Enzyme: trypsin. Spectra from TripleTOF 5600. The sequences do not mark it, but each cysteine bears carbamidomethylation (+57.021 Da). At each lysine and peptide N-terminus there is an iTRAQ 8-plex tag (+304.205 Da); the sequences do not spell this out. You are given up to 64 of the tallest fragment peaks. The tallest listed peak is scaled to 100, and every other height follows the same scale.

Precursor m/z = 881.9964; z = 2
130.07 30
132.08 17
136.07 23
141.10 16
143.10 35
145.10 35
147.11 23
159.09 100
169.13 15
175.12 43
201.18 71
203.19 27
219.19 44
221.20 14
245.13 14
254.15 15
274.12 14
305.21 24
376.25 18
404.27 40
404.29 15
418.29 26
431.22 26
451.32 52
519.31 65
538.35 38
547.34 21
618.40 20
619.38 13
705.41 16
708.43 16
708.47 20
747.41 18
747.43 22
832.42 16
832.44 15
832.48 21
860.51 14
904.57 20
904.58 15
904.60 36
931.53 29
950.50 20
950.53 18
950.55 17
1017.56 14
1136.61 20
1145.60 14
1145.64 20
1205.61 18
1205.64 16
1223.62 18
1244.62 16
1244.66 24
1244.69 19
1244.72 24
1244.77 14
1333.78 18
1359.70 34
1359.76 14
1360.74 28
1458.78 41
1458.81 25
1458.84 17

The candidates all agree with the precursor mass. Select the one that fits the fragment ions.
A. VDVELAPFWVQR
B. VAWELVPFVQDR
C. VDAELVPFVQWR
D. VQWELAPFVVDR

Candidate A: VDVELAPFWVQR. b and y ions that find a matching peak: 10 for A, 3 for B, 8 for C and 3 for D.

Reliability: almost certain, 99%
Explained peaks: {"imm(W)": 159.09, "y1": 175.12, "intact tag": 305.21, "b1": 404.27, "b2": 519.31, "b4": 747.41, "y6": 832.44, "b5": 860.51, "b6": 931.53, "y9": 1145.60, "y10": 1244.69, "y11": 1359.70}